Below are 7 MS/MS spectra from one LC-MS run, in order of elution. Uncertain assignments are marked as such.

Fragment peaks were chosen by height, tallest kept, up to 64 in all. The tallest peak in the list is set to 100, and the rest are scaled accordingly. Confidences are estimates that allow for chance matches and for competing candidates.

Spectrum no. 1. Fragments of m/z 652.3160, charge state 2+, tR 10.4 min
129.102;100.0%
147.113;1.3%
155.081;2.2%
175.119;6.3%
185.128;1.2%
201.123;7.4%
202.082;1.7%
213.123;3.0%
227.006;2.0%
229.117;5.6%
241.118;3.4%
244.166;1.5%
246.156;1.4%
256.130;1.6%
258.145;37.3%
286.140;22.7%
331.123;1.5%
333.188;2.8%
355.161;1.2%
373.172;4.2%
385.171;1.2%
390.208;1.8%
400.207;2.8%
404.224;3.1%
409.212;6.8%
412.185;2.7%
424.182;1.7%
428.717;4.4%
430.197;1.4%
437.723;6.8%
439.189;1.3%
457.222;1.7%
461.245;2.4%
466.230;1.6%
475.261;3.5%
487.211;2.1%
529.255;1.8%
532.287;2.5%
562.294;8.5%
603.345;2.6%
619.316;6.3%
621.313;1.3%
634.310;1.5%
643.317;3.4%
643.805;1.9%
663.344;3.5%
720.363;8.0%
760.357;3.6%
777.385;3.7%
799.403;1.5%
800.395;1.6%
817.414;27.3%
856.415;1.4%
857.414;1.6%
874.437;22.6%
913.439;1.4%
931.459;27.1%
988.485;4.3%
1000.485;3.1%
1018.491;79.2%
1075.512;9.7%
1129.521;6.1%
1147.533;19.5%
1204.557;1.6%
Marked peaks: 129.102 is a1+, 155.081 is internal GP, 175.119 is y1+, 202.082 is internal SGG, 246.156 is y2+, 256.130 is internal PGT, 258.145 is a2+, 286.140 is b2+, 331.123 is internal ESGG, 333.188 is y3+, 355.161 is b3-H2O+, 373.172 is b3+, 400.207 is y9-H2O++, 404.224 is y4+, 409.212 is y9++, 412.185 is b4-H2O+, 428.717 is y10-H2O++, 430.197 is b4+, 437.723 is y10++, 466.230 is y11++, 475.261 is y5+, 487.211 is b5+, 562.294 is y6+, 643.805 is parent-NH3++, 663.344 is y7+, 720.363 is y8+, 799.403 is y9-H2O+, 800.395 is y9-NH3+, 817.414 is y9+, 857.414 is y10-NH3+, 874.437 is y10+, 913.439 is y11-H2O+, 931.459 is y11+, 1000.485 is y12-H2O+, 1018.491 is y12+, 1129.521 is b13+, 1147.533 is y13+
Assignment: (+57.02)-VESGGPGTSAASAR, low, 60%; else VE(+57.02)SGGPGTSAASAR, very low, 10%

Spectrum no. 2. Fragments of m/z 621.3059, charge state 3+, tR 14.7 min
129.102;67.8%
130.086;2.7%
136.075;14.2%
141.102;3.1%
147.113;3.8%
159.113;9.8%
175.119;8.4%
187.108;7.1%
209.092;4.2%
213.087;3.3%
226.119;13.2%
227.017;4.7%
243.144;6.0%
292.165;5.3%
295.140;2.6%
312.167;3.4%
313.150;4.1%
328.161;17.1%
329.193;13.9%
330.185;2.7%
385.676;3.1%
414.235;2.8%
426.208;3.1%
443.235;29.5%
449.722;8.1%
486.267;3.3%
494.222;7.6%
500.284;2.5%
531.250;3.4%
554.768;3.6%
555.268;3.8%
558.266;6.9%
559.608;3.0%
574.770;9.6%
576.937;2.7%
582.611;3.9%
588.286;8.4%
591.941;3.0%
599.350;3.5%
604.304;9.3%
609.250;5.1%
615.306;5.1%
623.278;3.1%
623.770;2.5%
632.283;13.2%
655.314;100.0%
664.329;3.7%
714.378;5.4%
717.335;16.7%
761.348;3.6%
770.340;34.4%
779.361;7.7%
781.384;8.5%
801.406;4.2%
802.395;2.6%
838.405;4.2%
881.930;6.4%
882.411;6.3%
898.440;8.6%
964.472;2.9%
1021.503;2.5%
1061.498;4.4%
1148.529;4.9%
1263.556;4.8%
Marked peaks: 136.075 is Y immonium, 159.113 is a2+, 175.119 is y1+, 187.108 is b2+, 213.087 is internal DP, 243.144 is internal NK, 292.165 is internal YK, 312.167 is y3-NH3+, 328.161 is y6++, 329.193 is y3+, 385.676 is y7++, 414.235 is internal KGLN(+0.98), 426.208 is y4-NH3+, 443.235 is y4+, 449.722 is y8++, 486.267 is b5+, 494.222 is internal N(+0.98)SYK, 531.250 is y9++, 558.266 is y5+, 574.770 is y10++, 588.286 is y16+++, 599.350 is b6+, 604.304 is b11++, 615.306 is parent-H2O+++, 623.278 is y11-H2O++, 623.770 is y11-NH3++, 632.283 is y11++, 655.314 is y6+, 714.378 is b7+, 717.335 is y13++, 770.340 is y7+, 781.384 is y14++, 801.406 is b8+, 838.405 is y15++, 898.440 is y8+, 964.472 is b9+, 1061.498 is y9+, 1148.529 is y10+, 1263.556 is y11+
Assignment: VSNKGLN(+0.98)SYKDPDNPGR, high, 99%

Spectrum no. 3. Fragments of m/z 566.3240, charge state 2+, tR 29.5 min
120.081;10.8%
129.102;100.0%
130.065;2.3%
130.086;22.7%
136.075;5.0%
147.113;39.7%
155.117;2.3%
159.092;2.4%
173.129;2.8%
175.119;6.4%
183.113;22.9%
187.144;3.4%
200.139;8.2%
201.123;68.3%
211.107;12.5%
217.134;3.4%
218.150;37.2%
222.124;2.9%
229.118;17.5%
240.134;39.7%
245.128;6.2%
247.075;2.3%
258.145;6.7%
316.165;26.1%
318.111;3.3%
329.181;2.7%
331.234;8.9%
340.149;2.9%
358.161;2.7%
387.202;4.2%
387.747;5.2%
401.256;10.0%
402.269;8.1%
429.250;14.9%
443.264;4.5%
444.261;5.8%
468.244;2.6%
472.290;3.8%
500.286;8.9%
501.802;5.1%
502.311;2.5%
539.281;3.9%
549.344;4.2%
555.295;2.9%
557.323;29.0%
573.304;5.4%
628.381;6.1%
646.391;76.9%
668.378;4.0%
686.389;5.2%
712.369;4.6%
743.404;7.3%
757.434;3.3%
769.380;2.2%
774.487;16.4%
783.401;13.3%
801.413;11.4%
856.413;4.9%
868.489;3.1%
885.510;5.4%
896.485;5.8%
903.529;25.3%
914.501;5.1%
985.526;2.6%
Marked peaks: 120.081 is F immonium, 129.102 is y1-H2O+, 130.086 is y1-NH3+, 147.113 is y1+, 200.139 is y2-H2O+, 201.123 is a2+, 211.107 is b2-H2O+, 217.134 is internal PF-CO, 218.150 is y2+, 229.118 is b2+, 240.134 is internal EK-H2O, 245.128 is internal PF, 258.145 is internal EK, 316.165 is internal PFA, 331.234 is y3+, 340.149 is b3-H2O+, 358.161 is b3+, 387.747 is y7++, 402.269 is y4+, 429.250 is internal PFAI, 443.264 is y8-H2O++, 444.261 is internal KPFA, 468.244 is b4-H2O+, 500.286 is internal PFAIA, 501.802 is y9++, 549.344 is y5+, 557.323 is parent-H2O++, 646.391 is y6+, 712.369 is b6-H2O+, 774.487 is y7+, 783.401 is b7-H2O+, 801.413 is b7+, 885.510 is y8-H2O+, 896.485 is b8-H2O+, 903.529 is y8+, 914.501 is b8+, 985.526 is b9+
Assignment: EVEKPFAIAK, high, 99%

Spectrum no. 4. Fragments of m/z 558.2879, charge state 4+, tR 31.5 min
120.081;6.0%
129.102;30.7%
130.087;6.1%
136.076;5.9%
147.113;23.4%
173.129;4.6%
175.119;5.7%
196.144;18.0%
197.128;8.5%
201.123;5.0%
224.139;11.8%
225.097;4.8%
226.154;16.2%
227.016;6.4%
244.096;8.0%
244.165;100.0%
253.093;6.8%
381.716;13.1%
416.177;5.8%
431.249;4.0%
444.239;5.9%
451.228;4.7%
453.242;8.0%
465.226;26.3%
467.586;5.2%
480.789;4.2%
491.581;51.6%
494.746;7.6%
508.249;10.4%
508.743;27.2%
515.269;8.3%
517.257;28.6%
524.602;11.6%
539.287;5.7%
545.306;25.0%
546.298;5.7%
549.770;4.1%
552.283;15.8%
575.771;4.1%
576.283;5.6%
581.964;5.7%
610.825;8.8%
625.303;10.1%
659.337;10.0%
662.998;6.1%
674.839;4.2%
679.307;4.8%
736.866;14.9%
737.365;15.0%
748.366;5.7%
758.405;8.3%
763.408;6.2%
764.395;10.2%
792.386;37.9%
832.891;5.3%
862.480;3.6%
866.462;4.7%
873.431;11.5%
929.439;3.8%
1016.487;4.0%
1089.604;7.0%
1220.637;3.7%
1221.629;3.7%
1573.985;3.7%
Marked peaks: 129.102 is y1-H2O+, 130.087 is y1-NH3+, 147.113 is y1+, 173.129 is internal VT-CO, 201.123 is internal VT, 224.139 is b2-H2O+, 225.097 is internal HD-CO, 226.154 is y2-H2O+, 244.165 is y2+, 253.093 is internal HD, 381.716 is b7++, 416.177 is internal TAQD, 431.249 is b8++, 453.242 is b12+++, 480.789 is b9++, 491.581 is b13+++, 524.602 is b14+++, 545.306 is b10++, 581.964 is b16+++, 610.825 is b11++, 659.337 is y6+, 662.998 is b18+++, 736.866 is b13++, 737.365 is b13++ M+1, 758.405 is y7+, 873.431 is y8+, 1089.604 is b10+, 1220.637 is b11+
Assignment: QLVARPD(-18.01)VVEMHDVTAQDPK, low, 55%; else QLVARPDVVE(-18.01)MHDVTAQDPK, very low, 25%

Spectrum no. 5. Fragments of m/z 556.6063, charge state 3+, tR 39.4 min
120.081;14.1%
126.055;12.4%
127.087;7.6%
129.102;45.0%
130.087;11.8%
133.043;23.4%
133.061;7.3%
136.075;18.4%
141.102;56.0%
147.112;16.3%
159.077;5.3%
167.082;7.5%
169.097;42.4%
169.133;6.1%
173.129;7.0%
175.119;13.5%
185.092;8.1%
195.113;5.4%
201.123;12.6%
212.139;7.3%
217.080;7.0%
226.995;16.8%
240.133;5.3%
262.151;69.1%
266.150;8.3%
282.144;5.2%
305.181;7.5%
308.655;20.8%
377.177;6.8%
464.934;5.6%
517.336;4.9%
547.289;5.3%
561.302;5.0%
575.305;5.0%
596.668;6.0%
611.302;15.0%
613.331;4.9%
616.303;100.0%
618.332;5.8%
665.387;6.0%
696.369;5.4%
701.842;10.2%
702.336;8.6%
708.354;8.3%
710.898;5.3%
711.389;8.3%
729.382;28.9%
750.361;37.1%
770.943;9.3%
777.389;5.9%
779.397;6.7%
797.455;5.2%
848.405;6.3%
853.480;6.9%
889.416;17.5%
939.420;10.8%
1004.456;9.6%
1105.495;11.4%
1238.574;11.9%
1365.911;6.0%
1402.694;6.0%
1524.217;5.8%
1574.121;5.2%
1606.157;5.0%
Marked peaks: 133.043 is C(cam) immonium, 141.102 is a2+, 167.082 is internal PS-H2O, 169.097 is b2+, 173.129 is internal SL-CO, 175.119 is y1+, 185.092 is internal PS, 195.113 is internal PP, 201.123 is internal SL, 217.080 is internal TD, 240.133 is internal GT(-18.01)V, 262.151 is y2+, 266.150 is b3+, 282.144 is internal PPS, 308.655 is y6++, 377.177 is y3+, 611.302 is internal PPSLTD, 616.303 is y6+, 701.842 is y13++, 711.389 is y7-H2O+, 729.382 is y7+, 750.361 is y14++, 779.397 is b8+, 889.416 is y8+, 939.420 is b9+, 1004.456 is y9+, 1105.495 is y10+
Assignment: APPPSLTDC(+57.02)IGT(-18.01)VDSR, fairly high, 85%

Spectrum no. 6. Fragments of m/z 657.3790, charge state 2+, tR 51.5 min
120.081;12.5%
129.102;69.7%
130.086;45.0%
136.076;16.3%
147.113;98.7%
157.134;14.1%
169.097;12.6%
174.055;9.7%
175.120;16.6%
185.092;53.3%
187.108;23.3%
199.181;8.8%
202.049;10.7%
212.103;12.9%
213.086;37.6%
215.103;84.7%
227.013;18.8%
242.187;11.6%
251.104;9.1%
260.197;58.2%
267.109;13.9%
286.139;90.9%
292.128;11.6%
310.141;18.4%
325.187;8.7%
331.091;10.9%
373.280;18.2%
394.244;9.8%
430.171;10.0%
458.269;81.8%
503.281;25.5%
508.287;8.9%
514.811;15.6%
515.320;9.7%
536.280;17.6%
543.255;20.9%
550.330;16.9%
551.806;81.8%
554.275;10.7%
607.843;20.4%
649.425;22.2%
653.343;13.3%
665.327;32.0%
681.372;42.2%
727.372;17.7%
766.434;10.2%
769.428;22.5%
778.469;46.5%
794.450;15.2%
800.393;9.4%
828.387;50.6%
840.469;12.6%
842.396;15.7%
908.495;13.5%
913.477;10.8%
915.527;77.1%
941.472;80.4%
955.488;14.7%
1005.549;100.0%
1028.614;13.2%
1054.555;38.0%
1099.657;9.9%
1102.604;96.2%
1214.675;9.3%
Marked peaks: 129.102 is y1-H2O+, 130.086 is y1-NH3+, 136.076 is Y immonium, 147.113 is y1+, 187.108 is a2+, 215.103 is b2+, 242.187 is y2-H2O+, 260.197 is y2+, 267.109 is internal HE, 286.139 is b3+, 373.280 is y3+, 430.171 is internal HEY, 458.269 is y7++, 508.287 is a5+, 514.811 is y8++, 536.280 is b5+, 543.255 is internal IHEY, 550.330 is y9++, 607.843 is y10++, 649.425 is y5+, 665.327 is b6+, 778.469 is y6+, 800.393 is a7+, 828.387 is b7+, 913.477 is a8+, 915.527 is y7+, 941.472 is b8+, 1028.614 is y8+, 1054.555 is b9+, 1099.657 is y9+, 1214.675 is y10+
Assignment: VDAIHEYLLLK, high, 99%

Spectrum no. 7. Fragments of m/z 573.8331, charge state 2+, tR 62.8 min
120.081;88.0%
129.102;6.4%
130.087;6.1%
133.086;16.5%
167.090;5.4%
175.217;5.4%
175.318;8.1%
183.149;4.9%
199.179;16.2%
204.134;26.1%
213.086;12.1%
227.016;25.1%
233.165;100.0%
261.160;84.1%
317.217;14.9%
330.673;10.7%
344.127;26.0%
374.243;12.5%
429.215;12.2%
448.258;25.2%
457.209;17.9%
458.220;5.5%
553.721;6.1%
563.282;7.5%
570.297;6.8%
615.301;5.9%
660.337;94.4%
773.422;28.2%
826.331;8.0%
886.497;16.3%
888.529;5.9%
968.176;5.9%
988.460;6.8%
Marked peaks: -
Assignment: none found

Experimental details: The sample comes from Homo sapiens. Protease used: trypsin. The peptide ions were fragmented by HCD; the mass spectrometer was Orbitrap Exploris 480.